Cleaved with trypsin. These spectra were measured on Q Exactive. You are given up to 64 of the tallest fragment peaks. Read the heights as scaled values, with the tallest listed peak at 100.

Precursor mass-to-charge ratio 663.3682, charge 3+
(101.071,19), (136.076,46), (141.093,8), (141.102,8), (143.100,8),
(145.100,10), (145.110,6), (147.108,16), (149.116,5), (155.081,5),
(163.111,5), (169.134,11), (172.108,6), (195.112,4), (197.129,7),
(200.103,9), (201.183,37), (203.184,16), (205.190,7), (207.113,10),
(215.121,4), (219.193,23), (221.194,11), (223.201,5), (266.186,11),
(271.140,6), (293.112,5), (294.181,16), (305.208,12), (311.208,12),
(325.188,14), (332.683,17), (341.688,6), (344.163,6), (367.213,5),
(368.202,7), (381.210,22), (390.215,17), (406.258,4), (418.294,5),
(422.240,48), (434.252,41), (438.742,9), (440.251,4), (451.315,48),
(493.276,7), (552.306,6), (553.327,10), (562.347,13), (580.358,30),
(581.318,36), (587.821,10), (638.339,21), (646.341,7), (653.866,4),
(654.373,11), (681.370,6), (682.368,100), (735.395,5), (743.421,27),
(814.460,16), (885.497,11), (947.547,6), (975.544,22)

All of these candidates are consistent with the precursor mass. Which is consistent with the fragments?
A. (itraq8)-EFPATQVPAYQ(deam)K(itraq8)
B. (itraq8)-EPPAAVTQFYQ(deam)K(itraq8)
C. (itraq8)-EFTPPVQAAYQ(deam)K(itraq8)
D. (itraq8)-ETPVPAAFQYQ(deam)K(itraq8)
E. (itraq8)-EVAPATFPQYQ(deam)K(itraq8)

Choose C, (itraq8)-EFTPPVQAAYQ(deam)K(itraq8).

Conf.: 99%
Peak labels: 101.071 (immonium Q) | 136.076 (immonium Y) | 169.134 (internal PV-28) | 172.108 (internal QA-28) | 195.112 (internal PP) | 197.129 (internal PV) | 200.103 (internal QA) | 271.140 (internal QAA) | 293.112 (internal YQ(deam)) | 294.181 (internal PPV) | 325.188 (internal PVQ) | 406.258 (a1) | 422.240 (internal PPVQ) | 434.252 (b1) | 451.315 (y1) | 493.276 (internal PPVQA) | 553.327 (a2) | 562.347 (y2-18) | 580.358 (y2) | 581.318 (b2) | 653.866 (y9^2) | 654.373 (a3) | 682.368 (b3) | 743.421 (y3) | 814.460 (y4) | 885.497 (y5) | 947.547 (a6) | 975.544 (b6)